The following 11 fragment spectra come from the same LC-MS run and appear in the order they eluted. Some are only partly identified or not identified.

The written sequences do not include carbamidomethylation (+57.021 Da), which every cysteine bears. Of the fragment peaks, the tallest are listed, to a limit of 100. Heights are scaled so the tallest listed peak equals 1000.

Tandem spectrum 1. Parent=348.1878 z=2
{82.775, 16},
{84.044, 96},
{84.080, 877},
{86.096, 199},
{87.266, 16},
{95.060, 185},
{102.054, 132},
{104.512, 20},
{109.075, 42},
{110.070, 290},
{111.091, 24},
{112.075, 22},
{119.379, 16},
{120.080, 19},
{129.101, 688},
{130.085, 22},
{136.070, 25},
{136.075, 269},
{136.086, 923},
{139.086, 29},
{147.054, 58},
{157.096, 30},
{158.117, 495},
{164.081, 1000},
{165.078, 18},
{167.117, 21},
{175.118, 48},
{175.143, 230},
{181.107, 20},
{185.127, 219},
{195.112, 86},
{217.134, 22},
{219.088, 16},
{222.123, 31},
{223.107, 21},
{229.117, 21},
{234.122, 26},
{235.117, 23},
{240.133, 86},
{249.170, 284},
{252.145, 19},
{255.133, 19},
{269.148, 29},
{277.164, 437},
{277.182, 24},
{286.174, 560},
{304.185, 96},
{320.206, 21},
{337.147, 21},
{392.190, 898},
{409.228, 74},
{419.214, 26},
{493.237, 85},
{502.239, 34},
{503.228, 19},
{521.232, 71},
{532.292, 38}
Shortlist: unidentified

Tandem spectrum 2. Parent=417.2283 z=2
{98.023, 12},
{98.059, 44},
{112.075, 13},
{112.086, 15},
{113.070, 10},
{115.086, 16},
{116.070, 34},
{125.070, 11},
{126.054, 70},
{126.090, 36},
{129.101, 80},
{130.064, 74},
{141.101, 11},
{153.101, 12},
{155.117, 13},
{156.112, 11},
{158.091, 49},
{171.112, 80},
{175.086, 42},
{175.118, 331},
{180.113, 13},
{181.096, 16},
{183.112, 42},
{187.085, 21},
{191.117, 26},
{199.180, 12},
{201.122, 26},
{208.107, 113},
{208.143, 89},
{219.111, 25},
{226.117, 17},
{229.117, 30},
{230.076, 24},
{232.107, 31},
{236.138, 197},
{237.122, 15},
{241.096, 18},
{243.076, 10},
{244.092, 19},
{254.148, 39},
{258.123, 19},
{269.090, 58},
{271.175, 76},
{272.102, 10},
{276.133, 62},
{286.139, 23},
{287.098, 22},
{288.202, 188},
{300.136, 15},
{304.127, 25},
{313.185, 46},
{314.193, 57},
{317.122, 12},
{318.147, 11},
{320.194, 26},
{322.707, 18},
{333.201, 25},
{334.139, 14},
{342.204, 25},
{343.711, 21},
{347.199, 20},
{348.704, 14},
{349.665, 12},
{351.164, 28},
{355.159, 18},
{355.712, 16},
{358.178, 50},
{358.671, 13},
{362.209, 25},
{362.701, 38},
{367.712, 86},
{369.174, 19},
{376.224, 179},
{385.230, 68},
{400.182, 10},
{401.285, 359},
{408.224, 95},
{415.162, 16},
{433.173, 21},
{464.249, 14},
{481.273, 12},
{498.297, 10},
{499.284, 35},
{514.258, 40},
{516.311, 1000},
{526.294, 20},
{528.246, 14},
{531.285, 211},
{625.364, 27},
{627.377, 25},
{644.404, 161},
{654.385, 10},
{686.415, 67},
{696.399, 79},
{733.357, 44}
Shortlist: unidentified

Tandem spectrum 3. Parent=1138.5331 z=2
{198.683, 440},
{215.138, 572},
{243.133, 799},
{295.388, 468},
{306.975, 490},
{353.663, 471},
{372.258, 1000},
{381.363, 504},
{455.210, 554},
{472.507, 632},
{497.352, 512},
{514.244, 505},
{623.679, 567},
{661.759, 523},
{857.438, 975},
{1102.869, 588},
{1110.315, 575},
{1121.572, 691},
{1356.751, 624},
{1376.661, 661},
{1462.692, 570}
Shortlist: {"LEETINNSFQQDGGENQPKK": "60%"}
Interpreted peaks:
372.258 → y3+
857.438 → y8+
243.133 → b2+
215.138 → a2+
1462.692 → y13+
455.210 → b4-H2O+

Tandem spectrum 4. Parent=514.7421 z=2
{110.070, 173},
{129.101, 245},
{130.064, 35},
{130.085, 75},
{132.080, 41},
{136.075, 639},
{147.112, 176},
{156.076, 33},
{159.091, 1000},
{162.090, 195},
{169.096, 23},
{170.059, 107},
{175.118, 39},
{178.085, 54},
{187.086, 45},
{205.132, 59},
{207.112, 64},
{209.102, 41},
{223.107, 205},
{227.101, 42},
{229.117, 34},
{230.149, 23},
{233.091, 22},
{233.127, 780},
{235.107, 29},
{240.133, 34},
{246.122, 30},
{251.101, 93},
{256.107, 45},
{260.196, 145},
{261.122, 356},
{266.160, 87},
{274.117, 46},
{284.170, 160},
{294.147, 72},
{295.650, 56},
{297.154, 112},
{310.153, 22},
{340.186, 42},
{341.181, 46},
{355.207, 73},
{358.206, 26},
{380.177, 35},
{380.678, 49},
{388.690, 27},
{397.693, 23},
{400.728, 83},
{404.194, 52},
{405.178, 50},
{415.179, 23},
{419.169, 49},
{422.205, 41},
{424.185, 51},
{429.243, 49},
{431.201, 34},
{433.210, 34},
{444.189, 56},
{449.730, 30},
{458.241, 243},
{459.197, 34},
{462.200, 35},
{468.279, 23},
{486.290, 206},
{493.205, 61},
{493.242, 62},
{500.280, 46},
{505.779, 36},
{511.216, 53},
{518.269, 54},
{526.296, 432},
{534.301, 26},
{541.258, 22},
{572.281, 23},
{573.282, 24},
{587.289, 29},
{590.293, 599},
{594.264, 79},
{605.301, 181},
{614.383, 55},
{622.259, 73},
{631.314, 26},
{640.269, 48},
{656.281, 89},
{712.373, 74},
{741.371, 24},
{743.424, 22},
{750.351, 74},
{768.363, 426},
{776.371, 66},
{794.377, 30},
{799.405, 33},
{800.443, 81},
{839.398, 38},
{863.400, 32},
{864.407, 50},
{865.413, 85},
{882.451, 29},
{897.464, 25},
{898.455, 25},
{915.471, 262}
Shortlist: not identified

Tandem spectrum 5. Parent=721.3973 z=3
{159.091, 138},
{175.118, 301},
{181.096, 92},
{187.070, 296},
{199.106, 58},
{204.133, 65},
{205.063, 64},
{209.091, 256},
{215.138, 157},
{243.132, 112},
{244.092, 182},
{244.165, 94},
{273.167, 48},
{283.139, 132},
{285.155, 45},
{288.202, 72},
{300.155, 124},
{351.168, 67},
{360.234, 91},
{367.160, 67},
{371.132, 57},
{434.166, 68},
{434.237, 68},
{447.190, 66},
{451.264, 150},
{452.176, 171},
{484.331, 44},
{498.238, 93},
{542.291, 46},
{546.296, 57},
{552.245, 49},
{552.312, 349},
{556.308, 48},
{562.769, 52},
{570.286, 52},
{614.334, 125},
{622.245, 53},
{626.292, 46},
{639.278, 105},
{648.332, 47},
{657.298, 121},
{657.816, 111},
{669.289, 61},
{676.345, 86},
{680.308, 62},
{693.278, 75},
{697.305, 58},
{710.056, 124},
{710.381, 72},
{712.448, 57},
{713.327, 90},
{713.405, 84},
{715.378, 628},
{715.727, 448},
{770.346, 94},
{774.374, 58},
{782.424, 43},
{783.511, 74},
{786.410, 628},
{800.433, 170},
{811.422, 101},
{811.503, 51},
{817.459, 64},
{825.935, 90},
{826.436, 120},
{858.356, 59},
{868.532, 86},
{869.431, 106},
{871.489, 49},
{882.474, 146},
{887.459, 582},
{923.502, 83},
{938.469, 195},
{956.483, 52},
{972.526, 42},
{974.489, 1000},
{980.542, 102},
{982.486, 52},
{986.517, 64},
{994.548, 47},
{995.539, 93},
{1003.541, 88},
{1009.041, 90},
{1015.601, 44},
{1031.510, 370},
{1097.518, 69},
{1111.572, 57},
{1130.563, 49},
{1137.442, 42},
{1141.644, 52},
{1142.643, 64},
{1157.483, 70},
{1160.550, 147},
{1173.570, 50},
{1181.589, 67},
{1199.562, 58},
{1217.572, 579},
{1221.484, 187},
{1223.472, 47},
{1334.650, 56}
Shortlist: unknown

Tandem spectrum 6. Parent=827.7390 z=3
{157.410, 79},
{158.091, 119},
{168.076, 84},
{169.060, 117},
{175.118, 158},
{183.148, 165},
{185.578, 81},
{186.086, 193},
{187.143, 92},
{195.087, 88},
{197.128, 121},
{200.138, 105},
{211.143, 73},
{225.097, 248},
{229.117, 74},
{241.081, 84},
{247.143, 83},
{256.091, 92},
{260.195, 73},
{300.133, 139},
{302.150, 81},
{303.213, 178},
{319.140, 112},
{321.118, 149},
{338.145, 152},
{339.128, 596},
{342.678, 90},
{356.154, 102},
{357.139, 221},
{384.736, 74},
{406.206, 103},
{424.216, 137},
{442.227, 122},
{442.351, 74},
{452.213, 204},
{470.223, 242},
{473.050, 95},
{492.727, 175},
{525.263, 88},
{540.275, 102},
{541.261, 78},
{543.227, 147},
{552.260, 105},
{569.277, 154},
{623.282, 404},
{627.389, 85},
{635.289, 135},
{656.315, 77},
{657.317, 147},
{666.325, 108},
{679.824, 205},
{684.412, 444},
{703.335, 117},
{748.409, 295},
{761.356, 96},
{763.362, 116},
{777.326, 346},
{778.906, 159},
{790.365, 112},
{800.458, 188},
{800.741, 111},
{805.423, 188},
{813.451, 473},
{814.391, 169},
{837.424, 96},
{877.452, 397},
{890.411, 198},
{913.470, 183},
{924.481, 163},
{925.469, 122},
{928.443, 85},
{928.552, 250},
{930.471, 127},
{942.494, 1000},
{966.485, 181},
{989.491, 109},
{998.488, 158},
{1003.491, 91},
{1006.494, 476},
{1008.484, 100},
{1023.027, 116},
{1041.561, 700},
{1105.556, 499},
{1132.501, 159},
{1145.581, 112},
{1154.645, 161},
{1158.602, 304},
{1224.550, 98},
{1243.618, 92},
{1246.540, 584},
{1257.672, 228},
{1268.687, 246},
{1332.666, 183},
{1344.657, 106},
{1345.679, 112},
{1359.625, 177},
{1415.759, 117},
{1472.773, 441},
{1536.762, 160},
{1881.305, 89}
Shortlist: {"QGSTLAYSHGFNIVEEGM(+15.99)QIRK": "90%"}
Modified residues: oxidation on M18 | Calculated monoisotopic mass: 2480.2118 Da | Backbone bonds with an ion: 8 of 21 | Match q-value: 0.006 | Protein match: Ketol-acid reductoisomerase (NADP(+)) (ilvC, A5FFY3)
Interpreted peaks:
942.494 → y8-CH4SO+
1041.561 → y9-CH4SO+
1246.540 → b12-NH3+
1105.556 → y9+
1006.494 → y8+
813.451 → y7-CH4SO+
684.412 → y6-CH4SO+
1472.773 → y13-CH4SO+
623.282 → b12-H2O++
877.452 → y7+
748.409 → y6+
1268.687 → y11-CH4SO+
470.223 → b5-NH3+
357.139 → b4-NH3+
679.824 → b13-H2O++
186.086 → b2+
805.423 → y14-CH4SO++
303.213 → y2+
1359.625 → b13-NH3+
492.727 → b10-H2O++
1154.645 → y10-CH4SO+
1536.762 → y13+
1132.501 → b11-NH3+
158.091 → a2+
1415.759 → y12-CH4SO+
169.060 → b2-NH3+
703.335 → b7-H2O+
319.140 → int(GFN)
790.365 → b8-H2O+
200.138 → y3-NH3++
540.275 → b6-H2O+
356.154 → b4-H2O+
837.424 → y14++
256.091 → b3-NH3+
627.389 → y5-CH4SO+
168.076 → b2-H2O+
541.261 → b6-NH3+

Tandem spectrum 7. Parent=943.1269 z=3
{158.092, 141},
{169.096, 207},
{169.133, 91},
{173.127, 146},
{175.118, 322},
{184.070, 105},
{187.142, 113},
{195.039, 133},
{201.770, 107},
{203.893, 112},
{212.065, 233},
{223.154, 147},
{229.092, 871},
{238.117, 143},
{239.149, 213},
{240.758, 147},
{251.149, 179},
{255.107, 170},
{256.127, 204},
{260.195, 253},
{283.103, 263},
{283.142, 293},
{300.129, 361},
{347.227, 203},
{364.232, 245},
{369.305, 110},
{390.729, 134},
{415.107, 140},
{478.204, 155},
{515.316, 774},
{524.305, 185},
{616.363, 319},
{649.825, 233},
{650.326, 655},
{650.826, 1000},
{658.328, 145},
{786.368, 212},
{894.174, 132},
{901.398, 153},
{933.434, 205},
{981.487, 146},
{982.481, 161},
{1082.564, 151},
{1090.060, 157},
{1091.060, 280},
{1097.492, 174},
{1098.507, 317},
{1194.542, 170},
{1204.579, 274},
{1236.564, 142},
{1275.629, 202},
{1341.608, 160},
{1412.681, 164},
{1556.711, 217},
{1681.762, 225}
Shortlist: {"NNASNYSILHLSTHASSGDIETPASIK": "90%"}
Modified residues: none | Calculated monoisotopic mass: 2826.3784 Da | Backbone bonds with an ion: 9 of 26 | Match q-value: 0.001 | Protein match: CHAT domain-containing protein (Fjoh_1271, A5FKG2)
Interpreted peaks:
229.092 → b2+
515.316 → y5+
300.129 → b3+
616.363 → y6+
283.103 → b3-NH3+
260.195 → y2+
364.232 → int(ILH)
212.065 → b2-NH3+
256.127 → int(PAS)
347.227 → y3+
1275.629 → y13+
1097.492 → b10-NH3+
1412.681 → y14+
1082.564 → y21++
238.117 → int(PAS-H2O)

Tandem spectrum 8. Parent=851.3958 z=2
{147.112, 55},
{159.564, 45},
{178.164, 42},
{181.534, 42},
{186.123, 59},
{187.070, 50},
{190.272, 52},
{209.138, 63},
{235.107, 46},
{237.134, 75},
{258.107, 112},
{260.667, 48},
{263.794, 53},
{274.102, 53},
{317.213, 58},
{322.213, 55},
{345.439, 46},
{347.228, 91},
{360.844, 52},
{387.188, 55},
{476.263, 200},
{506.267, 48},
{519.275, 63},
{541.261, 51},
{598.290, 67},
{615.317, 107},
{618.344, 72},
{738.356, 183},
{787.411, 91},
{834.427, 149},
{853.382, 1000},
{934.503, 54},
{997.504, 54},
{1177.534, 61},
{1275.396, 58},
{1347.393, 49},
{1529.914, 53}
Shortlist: not identified

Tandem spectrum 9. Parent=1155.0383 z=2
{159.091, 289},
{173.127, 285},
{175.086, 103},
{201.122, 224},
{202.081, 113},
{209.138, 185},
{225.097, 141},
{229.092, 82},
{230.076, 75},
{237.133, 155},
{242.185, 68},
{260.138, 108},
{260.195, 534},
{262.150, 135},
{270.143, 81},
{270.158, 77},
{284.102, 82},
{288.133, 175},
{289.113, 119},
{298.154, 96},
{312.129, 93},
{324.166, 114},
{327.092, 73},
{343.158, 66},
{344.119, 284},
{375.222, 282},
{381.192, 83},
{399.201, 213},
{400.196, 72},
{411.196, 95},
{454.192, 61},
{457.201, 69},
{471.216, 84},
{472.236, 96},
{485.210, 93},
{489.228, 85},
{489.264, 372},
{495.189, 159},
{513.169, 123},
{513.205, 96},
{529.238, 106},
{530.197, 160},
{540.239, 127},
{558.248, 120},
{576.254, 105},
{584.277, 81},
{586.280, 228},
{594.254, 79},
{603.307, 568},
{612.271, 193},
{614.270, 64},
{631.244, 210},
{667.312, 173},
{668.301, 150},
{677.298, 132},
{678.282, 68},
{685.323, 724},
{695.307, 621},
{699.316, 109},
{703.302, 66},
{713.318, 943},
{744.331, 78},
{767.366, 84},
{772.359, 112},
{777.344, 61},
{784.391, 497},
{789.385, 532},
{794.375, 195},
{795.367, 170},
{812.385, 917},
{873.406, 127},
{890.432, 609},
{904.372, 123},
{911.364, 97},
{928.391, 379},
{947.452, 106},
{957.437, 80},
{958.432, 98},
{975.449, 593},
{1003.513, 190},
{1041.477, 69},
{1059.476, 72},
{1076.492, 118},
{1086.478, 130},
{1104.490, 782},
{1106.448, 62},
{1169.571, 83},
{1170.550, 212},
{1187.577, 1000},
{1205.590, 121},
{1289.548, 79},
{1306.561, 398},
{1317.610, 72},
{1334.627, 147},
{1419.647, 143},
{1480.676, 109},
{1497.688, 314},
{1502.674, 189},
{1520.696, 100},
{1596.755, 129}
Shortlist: none found

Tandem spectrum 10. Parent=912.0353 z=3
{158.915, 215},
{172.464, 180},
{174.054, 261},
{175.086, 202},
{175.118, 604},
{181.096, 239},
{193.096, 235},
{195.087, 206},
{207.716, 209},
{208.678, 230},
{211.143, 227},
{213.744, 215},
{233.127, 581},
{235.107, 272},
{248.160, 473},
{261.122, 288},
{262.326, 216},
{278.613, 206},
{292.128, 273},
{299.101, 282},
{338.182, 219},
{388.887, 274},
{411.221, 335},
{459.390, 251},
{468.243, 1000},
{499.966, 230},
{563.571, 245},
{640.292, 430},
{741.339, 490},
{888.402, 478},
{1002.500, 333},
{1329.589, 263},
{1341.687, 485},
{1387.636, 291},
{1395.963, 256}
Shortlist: none found

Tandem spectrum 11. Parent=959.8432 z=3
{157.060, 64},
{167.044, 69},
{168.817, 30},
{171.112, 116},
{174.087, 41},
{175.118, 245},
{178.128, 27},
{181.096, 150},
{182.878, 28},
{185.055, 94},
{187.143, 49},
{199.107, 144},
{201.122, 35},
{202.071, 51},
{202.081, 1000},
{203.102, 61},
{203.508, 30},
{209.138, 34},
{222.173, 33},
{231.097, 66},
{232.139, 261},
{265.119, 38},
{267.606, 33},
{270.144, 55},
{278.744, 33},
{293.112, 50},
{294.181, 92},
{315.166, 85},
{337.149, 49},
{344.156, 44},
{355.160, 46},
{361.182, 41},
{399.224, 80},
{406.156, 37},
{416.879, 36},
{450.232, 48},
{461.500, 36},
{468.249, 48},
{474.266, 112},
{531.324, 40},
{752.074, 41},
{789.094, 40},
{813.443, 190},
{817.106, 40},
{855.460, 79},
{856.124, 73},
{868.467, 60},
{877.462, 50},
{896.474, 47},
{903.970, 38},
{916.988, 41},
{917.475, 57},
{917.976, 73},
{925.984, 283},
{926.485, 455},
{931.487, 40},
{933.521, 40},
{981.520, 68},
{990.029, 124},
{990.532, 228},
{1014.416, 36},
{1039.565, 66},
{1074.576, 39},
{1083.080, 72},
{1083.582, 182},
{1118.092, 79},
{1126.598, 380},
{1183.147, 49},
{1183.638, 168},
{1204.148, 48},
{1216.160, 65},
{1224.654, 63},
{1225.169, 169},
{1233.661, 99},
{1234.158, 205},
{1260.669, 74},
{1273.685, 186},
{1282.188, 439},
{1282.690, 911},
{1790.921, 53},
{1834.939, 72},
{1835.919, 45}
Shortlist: not identified

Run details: Sample species: Flavobacterium johnsoniae UW101. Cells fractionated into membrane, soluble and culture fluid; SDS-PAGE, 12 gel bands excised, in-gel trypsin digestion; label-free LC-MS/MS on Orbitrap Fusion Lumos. Sample details: strain: UW101; material: soluble fraction; extract: SDS-PAGE gel bands, trypsin digest. The peptides come from proteins digested with trypsin. Data acquired on Orbitrap Fusion Lumos.